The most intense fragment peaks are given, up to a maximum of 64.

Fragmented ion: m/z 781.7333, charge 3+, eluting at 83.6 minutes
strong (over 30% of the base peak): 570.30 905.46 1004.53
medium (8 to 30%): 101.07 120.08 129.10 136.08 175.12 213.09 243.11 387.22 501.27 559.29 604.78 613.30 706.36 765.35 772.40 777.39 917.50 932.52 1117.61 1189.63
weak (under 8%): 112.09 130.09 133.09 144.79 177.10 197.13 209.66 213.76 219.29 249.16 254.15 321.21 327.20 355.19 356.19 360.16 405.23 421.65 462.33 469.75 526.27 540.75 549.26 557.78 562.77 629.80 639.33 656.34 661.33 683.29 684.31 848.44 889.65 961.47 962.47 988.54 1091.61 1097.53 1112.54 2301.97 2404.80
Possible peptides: {"PDANKENTLNQLVGAAFGAAGQR via the M+1 peak": "90%"}
PTMs: none
Calculated monoisotopic mass: 2341.1775 Da
Intensity explained: 50%
Cleavages seen: 10 of 22
From protein: Methylmalonate-semialdehyde/malonate-semialdehyde dehydrogenase [acylating], mitochondrial (ALDH6A1, Q02252)
Protein's organism: Homo sapiens
Measured neutral mass: 2342.178 Da (M+1 peak)
Order taken from the database: P1-D2, A3-N10, G18-Q22
Peak labels: Q immonium = 101.07; R-NH3 immonium = 112.09; F immonium = 120.08; y1 = 175.12; b2 = 213.09; int NQ = 243.11; int LNQ = 356.19; b10-NH3++ = 540.75; b10++ = 549.26; y6 = 559.29; b11-NH3++ = 604.78; b11++ = 613.30; y7 = 706.36; y8 = 777.39; y9 = 848.44; y10 = 905.46; y11 = 1004.53; b10 = 1097.53; y12 = 1117.61

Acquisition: The sample was prepared from Homo sapiens. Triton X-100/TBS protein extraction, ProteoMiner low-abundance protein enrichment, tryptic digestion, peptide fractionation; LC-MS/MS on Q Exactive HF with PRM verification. The sample: material: liver tissue; method: LC-MS/MS, Q Exactive HF. Fragmentation by HCD.